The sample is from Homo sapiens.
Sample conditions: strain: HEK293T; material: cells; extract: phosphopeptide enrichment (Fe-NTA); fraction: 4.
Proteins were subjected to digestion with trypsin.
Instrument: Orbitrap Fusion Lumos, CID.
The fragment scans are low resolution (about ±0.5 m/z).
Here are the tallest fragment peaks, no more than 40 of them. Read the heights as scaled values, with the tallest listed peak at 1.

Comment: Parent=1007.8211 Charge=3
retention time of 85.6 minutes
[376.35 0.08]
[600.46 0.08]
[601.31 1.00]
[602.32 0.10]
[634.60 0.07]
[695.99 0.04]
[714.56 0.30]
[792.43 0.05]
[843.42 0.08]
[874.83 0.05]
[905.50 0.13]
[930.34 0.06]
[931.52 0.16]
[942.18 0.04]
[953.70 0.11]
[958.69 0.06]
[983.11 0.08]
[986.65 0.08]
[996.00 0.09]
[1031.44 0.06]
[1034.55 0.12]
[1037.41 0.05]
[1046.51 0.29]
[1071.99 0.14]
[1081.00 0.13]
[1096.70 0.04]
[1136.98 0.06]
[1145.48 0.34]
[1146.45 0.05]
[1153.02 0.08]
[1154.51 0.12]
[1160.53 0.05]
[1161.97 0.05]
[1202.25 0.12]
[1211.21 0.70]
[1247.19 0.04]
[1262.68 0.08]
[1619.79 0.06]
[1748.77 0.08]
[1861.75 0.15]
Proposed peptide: [TMT6plex]-TAVQYIES[Phospho]SDSEEIETSELPQK[TMT6plex]
Confidence: low, 40%
Also possible: [TMT6plex]-TAVQYIESS[Phospho]DSEEIETSELPQK[TMT6plex] (very low, 35%); [TMT6plex]-TAVQYIESSDS[Phospho]EEIETSELPQK[TMT6plex] (very low, 20%)
Same sequence; the site is what is uncertain.
Protein: Helicase-like transcription factor (HLTF, Q14527)
Observed mass: 3020.441 Da
Annotated peaks, assuming the first:
[376.35 0.08] [y1]
[600.46 0.08] [n/a]
[601.31 1.00] [y3]
[602.32 0.10] [y3 M+1]
[634.60 0.07] [n/a]
[695.99 0.04] [n/a]
[714.56 0.30] [y4]
[792.43 0.05] [b5]
[843.42 0.08] [y5]
[874.83 0.05] [b13++]
[905.50 0.13] [b6]
[930.34 0.06] [y6]
[931.52 0.16] [b14++]
[942.18 0.04] [n/a]
[953.70 0.11] [n/a]
[958.69 0.06] [n/a]
[983.11 0.08] [n/a]
[986.65 0.08] [n/a]
[996.00 0.09] [b15++]
[1031.44 0.06] [y7]
[1034.55 0.12] [b7]
[1037.41 0.05] [b16-H2O++]
[1046.51 0.29] [b16++]
[1071.99 0.14] [n/a]
[1081.00 0.13] [b17-H2O++]
[1096.70 0.04] [n/a]
[1136.98 0.06] [n/a]
[1145.48 0.34] [b18-H2O++]
[1146.45 0.05] [n/a]
[1153.02 0.08] [n/a]
[1154.51 0.12] [b18++]
[1160.53 0.05] [y8]
[1161.97 0.05] [b19-H3PO4++]
[1202.25 0.12] [b19-H2O++]
[1211.21 0.70] [b19++]
[1247.19 0.04] [n/a]
[1262.68 0.08] [n/a]
[1619.79 0.06] [b12]
[1748.77 0.08] [b13]
[1861.75 0.15] [b14]